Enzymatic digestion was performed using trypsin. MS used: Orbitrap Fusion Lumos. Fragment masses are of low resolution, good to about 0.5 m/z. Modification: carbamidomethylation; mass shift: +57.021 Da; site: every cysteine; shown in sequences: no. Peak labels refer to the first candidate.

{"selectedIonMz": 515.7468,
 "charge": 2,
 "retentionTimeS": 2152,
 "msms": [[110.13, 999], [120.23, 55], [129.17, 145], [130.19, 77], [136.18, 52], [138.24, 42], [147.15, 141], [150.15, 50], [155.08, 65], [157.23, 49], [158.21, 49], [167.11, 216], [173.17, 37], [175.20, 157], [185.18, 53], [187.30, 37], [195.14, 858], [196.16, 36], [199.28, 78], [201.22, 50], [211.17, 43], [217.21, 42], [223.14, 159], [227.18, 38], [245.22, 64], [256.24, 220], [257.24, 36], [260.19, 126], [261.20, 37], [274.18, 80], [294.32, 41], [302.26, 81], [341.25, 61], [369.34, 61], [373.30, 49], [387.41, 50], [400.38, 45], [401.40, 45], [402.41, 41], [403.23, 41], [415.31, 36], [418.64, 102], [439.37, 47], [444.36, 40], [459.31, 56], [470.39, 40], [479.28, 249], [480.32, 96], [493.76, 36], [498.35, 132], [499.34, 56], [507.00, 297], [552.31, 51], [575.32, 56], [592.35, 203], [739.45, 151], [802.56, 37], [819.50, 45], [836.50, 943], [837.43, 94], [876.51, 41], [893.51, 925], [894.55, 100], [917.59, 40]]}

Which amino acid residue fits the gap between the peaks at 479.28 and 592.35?
Peak-to-peak difference 113.07; matches leucine or isoleucine (L/I), residue mass 113.08.

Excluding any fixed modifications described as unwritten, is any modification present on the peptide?
None.

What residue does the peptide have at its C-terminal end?
Arginine [R].

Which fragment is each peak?
y1: 175.20
y4: 479.28
y5: 592.35
y6: 739.45
y7: 836.50
y7^2: 418.64
y8: 893.51
b2: 195.14
b4: 439.37
b5: 552.31
y1-18: 157.23
y1-17: 158.21
y2-17: 245.22
y5-17: 575.32
y7-17: 819.50
y8-17: 876.51
b3-18: 274.18
a2: 167.11
prec-18^2: 507.00
immonium F: 120.23
y4 iso1: 480.32
y7 iso1: 837.43
y8 iso1: 894.55

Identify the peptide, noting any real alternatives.
HGPFLGCSR
Assignment confidence: 0.99
Alternative assignments: none in contention

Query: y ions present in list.
y1, y4, y5, y6, y7 and y8.

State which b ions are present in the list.
b2, b4 and b5.

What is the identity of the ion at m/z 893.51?
The m/z 893.51 peak is y8, meaning the last 8 residues (GPFLGCSR), charge 1+.